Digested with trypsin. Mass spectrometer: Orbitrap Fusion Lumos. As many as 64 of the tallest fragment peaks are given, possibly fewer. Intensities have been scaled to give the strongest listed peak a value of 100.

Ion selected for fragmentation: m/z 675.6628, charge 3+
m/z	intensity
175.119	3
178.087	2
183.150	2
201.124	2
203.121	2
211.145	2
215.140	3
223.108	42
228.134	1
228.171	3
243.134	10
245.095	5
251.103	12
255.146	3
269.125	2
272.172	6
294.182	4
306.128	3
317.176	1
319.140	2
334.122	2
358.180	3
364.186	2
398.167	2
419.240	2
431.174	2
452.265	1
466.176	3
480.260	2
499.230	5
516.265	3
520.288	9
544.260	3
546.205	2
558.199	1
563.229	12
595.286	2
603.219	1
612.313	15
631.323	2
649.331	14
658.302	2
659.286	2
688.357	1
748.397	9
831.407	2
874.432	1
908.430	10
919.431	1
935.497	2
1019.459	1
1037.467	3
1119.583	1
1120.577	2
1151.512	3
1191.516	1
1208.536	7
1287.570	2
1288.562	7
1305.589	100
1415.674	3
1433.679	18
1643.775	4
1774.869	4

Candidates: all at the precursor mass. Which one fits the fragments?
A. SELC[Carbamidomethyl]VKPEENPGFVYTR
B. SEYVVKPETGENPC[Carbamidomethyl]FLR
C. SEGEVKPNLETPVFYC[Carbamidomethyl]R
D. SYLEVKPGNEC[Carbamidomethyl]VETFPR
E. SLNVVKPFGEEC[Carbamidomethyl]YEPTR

Answer: D (SYLEVKPGNEC[Carbamidomethyl]VETFPR). Tally of matched b and y ions: 1 for A, 1 for B, 2 for C, 16 for D and 2 for E.

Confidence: 99%
Assigned peaks: y1 at 175.119; LE-CO internal at 215.140; a2 at 223.108; VK internal at 228.171; LE internal at 243.134; b2 at 251.103; y2-NH3 at 255.146; PGN internal at 269.125; y2 at 272.172; b3 at 364.186; PGNE internal at 398.167; y3 at 419.240; y4 at 520.288; PGNEC[Carbamidomethyl] internal at 558.199; y5-H2O at 631.323; y5 at 649.331; y6 at 748.397; y14++ at 831.407; y7 at 908.430; y8-H2O at 1019.459; y8 at 1037.467; y9 at 1151.512; y10-NH3 at 1191.516; y10 at 1208.536; y11-H2O at 1287.570; y11-NH3 at 1288.562; y11 at 1305.589; y12-H2O at 1415.674; y12 at 1433.679; y14-H2O at 1643.775; y15 at 1774.869